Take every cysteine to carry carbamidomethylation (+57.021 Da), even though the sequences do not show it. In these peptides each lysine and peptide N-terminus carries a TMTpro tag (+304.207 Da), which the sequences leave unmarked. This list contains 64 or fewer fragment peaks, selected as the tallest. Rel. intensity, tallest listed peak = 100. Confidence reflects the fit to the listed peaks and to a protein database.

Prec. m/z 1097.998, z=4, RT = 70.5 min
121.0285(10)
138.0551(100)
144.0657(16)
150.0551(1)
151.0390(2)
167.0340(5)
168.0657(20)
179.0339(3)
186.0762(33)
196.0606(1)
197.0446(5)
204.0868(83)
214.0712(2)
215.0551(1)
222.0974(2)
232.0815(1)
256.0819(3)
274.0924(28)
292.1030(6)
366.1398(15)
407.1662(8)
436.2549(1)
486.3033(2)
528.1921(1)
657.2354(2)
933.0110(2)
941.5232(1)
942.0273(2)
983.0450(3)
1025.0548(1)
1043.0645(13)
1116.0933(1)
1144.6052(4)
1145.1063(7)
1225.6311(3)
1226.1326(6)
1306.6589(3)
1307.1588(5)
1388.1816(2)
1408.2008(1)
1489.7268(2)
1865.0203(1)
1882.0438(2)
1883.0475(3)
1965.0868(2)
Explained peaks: nothing assigned
Assignment: unassigned
Precursor neutral mass: 4387.963 Da

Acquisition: Origin (species): Homo sapiens. Conditions of this sample: material: aortic valve leaflet; extract: guanidine HCl extract, glycopeptide enriched (HILIC-Z); multiplexed groups: control valve, noncalcified and calcified regions of diseased valve, pooled reference. The proteins were cleaved with trypsin. Fragmentation: HCD; instrument: Orbitrap Ascend.